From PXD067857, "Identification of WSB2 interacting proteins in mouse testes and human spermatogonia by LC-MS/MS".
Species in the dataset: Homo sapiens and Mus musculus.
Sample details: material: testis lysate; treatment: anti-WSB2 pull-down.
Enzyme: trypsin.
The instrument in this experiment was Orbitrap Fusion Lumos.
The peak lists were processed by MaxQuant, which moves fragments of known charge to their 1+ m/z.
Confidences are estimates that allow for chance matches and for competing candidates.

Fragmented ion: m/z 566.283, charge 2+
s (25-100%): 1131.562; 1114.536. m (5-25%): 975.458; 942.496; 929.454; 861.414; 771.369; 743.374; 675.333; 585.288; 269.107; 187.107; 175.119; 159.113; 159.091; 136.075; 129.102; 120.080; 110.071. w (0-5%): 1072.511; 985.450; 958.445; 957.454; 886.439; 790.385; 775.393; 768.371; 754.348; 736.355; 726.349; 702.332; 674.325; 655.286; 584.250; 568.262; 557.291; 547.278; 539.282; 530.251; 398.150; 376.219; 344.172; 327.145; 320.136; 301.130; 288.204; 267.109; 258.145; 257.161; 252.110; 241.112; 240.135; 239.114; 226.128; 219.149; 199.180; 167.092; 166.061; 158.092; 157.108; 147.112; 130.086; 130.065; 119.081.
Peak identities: 175.119 y1 +R, 547.278 y3 +WW, 675.333 y4 +Q, 861.414 y5 +W, 975.458 y6 +N, 585.288 b4, 771.369 b5 +W, 957.454 b6 +W, 157.108 y1-H2O, 158.092 y1-NH3, 344.172 y2-NH3, 530.251 y3-NH3, 568.262 b4-NH3, 754.348 b5-NH3, 557.291 a4, 743.374 a5, 929.454 a6, 1131.562 p, 159.091 imm. W
Candidate peptides:
#1 RNWQWWR	0.99
Mods: none
Molecular formula: C54H70N18O10
Explained intensity: 50%
Termini: one end was not made by the enzyme
Stretches of unproven order: none